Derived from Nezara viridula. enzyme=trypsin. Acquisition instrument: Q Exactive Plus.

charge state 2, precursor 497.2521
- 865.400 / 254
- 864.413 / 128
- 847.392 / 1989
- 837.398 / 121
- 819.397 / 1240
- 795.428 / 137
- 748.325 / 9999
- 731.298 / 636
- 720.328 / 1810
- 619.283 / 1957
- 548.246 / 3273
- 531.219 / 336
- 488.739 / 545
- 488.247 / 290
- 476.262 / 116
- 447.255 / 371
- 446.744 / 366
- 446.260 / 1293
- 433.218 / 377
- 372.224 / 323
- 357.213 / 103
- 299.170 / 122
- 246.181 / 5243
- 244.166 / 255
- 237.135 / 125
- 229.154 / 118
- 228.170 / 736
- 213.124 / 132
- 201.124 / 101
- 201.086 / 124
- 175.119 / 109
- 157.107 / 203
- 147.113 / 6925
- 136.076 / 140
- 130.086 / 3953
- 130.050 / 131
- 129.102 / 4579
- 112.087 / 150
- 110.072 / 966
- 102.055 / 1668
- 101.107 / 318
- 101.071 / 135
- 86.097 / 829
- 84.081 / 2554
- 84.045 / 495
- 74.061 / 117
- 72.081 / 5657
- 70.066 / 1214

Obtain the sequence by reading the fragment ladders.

The precursor sits at m/z 497.2521 with charge 2+, so the neutral mass is 992.490 Da.

The y series goes from the C-terminus, and its starting value is water plus a proton (19.018):
y1 147.113: +128.095 = K
y2 246.181: +99.068 = V
y4 446.260: +200.079 = possibly A + E (order not shown)
y ion 837.398: +391.138 = a stretch of undetermined residues
From: last y ion; to: whole peptide (MH+); difference: 156.10 = R

The b ladder begins at 1.007 (a proton) and is read from the N-terminus:
b ion 433.218: +432.211 = a stretch of undetermined residues
b ion 548.246: +115.028 = D
b ion 619.283: +71.037 = A
b ion 748.325: +129.042 = E
b ion 847.392: +99.067 = V
From the final b ion to the full peptide (MH+, water subtracted): 128.09 = K

The complement of y 837.398 lies 276.11 from b 433.218: possibly E + F (order not shown)

These steps get as far as R[gap 276.11]DAEVK, leaving the gaps open.

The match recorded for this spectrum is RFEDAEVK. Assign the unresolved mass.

FE accounts for the 276.11 gap (calc. 276.111).
Whole peptide: calculated 992.493 Da, measured 992.490.

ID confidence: almost certain, 99%
Matched peaks:
72.081	imm. V
84.045	imm. E-H2O
84.081	imm. K-NH3
101.107	imm. K
102.055	imm. E
112.087	imm. R-NH3
129.102	y1-H2O
130.086	y1-NH3
147.113	y1
201.086	int. AE
228.170	y2-H2O
229.154	y2-NH3
246.181	y2
357.213	y3-H2O
433.218	b3
446.260	y4
488.247	p-H2O 2+
488.739	p-NH3 2+
531.219	b4-NH3
548.246	b4
619.283	b5
720.328	a6
731.298	b6-NH3
748.325	b6
819.397	a7
837.398	y7
847.392	b7